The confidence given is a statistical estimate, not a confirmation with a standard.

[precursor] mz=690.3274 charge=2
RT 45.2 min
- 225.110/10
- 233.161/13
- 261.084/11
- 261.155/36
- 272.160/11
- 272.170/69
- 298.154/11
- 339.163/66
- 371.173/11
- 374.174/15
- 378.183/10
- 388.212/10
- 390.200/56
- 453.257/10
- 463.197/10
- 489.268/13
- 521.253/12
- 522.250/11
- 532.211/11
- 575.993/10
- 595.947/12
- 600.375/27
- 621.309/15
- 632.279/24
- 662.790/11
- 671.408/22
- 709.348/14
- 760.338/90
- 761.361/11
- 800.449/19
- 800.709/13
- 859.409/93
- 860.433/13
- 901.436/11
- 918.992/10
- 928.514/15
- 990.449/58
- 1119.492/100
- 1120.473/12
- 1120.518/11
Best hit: FLEMVQNMDPR, 99%
PTMs: none; Monoisotopic mass: 1378.6373 Da; Mass error: +2.1 ppm; Matched intensity: 56%; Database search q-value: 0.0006; Order not shown by the fragments: F1-L2, N7-D9, P10-R11
Labelled peaks: 272.170 is y2, 632.279 is y5, 760.338 is y6, 859.409 is y7, 990.449 is y8, 1119.492 is y9, 261.155 is b2, 390.200 is b3, 233.161 is a2, 374.174 is int(LEM)

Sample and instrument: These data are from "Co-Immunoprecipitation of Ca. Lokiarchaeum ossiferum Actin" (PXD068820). The sample was prepared from Candidatus Lokiarchaeum ossiferum. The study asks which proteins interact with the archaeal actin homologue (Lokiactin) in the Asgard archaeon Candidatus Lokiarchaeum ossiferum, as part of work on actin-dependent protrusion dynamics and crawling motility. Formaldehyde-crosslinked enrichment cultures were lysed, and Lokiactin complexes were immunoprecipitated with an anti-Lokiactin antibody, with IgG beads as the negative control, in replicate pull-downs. Proteins were proteolysed with trypsin. The mass spectrometer was timsTOF HT.